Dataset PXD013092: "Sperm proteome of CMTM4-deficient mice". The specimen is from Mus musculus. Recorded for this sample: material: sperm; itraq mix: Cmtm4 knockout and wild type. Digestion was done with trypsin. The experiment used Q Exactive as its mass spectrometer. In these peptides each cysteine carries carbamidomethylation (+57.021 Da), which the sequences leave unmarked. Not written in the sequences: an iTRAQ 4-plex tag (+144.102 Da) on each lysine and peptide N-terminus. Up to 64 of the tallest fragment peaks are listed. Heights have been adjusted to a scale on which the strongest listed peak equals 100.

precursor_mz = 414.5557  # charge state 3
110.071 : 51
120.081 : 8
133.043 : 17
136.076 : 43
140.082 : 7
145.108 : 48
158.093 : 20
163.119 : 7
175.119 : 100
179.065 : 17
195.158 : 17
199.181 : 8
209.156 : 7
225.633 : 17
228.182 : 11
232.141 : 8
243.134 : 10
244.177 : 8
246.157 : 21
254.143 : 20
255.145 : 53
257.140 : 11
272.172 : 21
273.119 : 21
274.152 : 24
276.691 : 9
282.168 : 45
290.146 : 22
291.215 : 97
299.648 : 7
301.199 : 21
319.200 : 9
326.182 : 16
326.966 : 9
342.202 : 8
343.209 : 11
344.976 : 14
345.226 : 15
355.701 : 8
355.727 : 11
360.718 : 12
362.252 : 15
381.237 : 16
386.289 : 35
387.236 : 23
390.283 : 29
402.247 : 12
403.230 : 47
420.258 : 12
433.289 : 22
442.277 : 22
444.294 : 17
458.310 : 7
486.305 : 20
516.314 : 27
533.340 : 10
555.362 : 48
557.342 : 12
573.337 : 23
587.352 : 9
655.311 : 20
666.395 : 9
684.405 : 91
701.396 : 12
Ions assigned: 110.07 H immonium | 133.04 C(cam) immonium | 145.11 tag ion | 158.09 y1-NH3 | 175.12 y1 | 273.12 y2-NH3 | 282.17 b1 | 290.15 y2 | 299.65 b4²⁺ | 342.20 LID internal | 381.24 b2 | 403.23 y3 | 516.31 y4 | 587.35 y5 | 655.31 b5 | 701.40 y7
Call: HVCGGALIDR 0.99
Mods: only the fixed ones
Calculated mass: 1240.6468 Da
Error: -1.3 ppm
Explained intensity: 33%
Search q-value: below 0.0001
Source protein: Inactive serine protease 45 (Prss45, Q8K4I7)
Residues: 73-82
Protein's organism: Mus musculus
Residues the ladder does not order: none